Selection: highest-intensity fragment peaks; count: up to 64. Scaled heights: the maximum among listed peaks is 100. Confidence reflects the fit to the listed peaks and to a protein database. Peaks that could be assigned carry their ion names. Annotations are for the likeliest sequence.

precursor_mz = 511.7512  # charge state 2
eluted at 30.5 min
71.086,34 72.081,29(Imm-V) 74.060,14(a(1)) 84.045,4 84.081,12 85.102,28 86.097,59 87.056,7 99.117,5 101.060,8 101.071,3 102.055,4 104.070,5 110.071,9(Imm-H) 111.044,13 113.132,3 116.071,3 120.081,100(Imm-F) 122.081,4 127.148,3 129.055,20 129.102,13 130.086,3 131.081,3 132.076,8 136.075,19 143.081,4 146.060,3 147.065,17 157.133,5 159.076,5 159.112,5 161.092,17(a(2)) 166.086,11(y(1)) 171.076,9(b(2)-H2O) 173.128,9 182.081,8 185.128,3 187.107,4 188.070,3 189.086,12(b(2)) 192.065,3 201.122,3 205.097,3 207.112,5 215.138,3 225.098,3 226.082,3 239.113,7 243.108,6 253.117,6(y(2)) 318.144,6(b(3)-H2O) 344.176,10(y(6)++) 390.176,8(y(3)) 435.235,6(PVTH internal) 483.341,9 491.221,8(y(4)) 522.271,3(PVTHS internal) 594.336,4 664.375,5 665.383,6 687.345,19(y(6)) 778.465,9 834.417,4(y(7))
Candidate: TSFPVTHSF
ID confidence: 0.99
Modifications: none
Formula: C48H67N11O14
Calculated monoisotopic mass: 1021.4869 Da

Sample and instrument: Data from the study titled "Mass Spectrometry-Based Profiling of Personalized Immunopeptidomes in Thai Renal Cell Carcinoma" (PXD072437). This one is from Homo sapiens. The sample: material: kidney tumour tissue; clinical group: renal cell carcinoma; extract: HLA class I immunopeptides (W6/32 immunoprecipitation); fraction: 3. Sample preparation did not include digestion with a protease. Run on Q Exactive HF.